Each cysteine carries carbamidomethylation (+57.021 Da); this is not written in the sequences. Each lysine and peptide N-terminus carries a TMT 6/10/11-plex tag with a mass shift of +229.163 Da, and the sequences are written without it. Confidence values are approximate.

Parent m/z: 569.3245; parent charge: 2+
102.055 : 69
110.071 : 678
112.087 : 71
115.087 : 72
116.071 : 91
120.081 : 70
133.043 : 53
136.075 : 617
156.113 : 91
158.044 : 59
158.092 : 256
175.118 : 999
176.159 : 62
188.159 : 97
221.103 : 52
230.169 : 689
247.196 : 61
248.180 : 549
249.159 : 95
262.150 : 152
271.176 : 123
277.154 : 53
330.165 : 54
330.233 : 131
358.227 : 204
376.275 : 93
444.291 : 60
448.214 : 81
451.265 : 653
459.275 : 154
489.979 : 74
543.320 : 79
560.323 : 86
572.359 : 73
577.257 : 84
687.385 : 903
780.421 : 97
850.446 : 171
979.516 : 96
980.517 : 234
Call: QTLDYLR 99%
Modified residues: only the fixed ones | Formula: C48[13C]4H85N12[15N]O15 | Calculated mass: 1136.6393 Da | Precursor mass error: -4.2 ppm | Bonds covered: 6 of 6 | From protein: Thioredoxin-interacting protein (Txnip, Q8BG60) | Location: 65-71 | Neutral mass: 1136.634 Da
Peak labels:
175.12: y1
687.39: b4
230.17: whole tag
451.27: y3
136.08: immonium Y
158.09: y1-NH3
358.23: b1
850.45: b5
459.28: b2
330.23: a1
271.18: y2-NH3
780.42: y6
249.16: int. YL-CO
560.32: prec-H2O^2+
572.36: b3
112.09: immonium R-NH3
330.17: int. TLD
277.15: int. YL

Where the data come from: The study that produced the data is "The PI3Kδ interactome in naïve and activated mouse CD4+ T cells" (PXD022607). The biological source of the sample is Mus musculus. Conditions of this sample: material: CD4+ T cell blasts; extract: streptavidin affinity purification; mixed: p110δ-AviTag vs control pull-down, unstimulated vs TCR-stimulated. Peptides were produced with trypsin as the protease. MS2 spectra: HCD, acquired on Q Exactive Plus.